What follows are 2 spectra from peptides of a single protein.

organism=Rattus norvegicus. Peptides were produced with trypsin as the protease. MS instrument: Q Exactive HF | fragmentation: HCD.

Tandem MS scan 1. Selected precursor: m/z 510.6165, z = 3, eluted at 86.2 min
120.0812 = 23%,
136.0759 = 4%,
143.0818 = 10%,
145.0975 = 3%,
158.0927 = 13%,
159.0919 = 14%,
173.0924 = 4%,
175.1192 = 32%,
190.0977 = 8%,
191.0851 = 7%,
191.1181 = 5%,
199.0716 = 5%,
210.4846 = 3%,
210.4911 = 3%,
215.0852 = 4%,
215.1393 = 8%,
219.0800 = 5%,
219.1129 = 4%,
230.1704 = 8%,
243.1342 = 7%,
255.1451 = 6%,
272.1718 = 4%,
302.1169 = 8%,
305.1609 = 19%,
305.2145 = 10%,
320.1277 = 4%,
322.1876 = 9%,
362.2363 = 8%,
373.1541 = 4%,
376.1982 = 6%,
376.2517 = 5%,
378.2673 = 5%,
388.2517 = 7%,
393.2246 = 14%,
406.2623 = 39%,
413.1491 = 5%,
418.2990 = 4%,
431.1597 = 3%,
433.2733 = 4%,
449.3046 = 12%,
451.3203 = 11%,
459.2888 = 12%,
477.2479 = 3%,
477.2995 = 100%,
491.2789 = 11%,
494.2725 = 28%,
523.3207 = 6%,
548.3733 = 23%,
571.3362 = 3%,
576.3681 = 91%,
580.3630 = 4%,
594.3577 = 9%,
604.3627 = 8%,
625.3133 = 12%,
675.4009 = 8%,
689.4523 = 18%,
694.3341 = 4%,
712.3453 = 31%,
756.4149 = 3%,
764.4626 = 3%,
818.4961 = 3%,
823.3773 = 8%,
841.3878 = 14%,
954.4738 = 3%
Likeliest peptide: (+304.21)-TAVLESMTAFR
Conf.: confident, 99%
Alternatives: none
Assignments:
  120.0812 imm(F)
  145.0975 int. TA-CO
  158.0927 y1-NH3
  173.0924 int. TA
  175.1192 y1
  191.0851 int. SM-CO
  191.1181 int. AF-CO
  215.1393 int. LE-CO
  219.0800 int. SM
  219.1129 int. AF
  243.1342 int. LE
  302.1169 int. SMT-H2O
  305.1609 y2-NH3
  305.2145 tag ion
  320.1277 int. SMT
  322.1876 y2
  376.1982 y3-NH3
  378.2673 a1
  393.2246 y3
  406.2623 b1
  449.3046 a2
  459.2888 b2-H2O
  477.2479 y4-NH3
  477.2995 b2
  494.2725 y4
  548.3733 a3
  576.3681 b3
  625.3133 y5
  689.4523 b4
  694.3341 y6-H2O
  712.3453 y6
  818.4961 b5
  823.3773 y7-H2O
  841.3878 y7
  954.4738 y8

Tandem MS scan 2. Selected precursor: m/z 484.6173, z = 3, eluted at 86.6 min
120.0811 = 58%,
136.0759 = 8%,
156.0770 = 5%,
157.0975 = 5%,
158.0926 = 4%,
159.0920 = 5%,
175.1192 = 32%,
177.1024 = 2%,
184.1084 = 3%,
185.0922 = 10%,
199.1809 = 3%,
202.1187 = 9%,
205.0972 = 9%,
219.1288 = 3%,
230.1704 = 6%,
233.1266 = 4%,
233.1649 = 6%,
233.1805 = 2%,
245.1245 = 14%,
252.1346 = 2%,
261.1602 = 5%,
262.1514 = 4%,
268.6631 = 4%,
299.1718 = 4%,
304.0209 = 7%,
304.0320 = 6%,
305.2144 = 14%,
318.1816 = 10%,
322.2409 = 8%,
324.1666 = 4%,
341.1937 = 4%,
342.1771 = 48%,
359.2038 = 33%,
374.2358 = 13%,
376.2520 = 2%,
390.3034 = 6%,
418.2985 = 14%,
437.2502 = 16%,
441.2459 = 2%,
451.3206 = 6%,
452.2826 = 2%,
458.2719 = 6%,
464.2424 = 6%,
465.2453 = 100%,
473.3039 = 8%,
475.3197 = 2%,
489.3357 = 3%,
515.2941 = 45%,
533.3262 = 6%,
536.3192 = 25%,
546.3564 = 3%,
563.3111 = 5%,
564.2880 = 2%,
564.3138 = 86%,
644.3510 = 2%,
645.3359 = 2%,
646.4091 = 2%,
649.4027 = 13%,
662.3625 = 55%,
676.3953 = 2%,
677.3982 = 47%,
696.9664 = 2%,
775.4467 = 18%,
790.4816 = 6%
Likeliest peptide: (+304.21)-C(+57.02)VLIFGVPSR
Conf.: confident, 99%
Alternatives: none
Assignments:
  120.0811 imm(F)
  157.0975 int. GV
  158.0926 y1-NH3
  175.1192 y1
  177.1024 int. FG-CO
  185.0922 int. PS
  205.0972 int. FG
  233.1649 int. IF-CO
  245.1245 y2-NH3
  261.1602 int. IF
  262.1514 y2
  305.2144 tag ion
  318.1816 int. IFG
  341.1937 y3-H2O
  342.1771 y3-NH3
  359.2038 y3
  437.2502 a1
  441.2459 y4-NH3
  458.2719 y4
  465.2453 b1
  515.2941 y5
  536.3192 a2
  564.3138 b2
  644.3510 y6-H2O
  645.3359 y6-NH3
  649.4027 a3
  662.3625 y6
  677.3982 b3
  775.4467 y7
  790.4816 b4

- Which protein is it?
  Delta-aminolevulinic acid dehydratase (Alad, P06214).

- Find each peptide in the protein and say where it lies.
  CVLIFGVPSR (75-84), TAVLESMTAFR (298-308).

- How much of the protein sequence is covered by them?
  Covered residues: 21/330 (6%).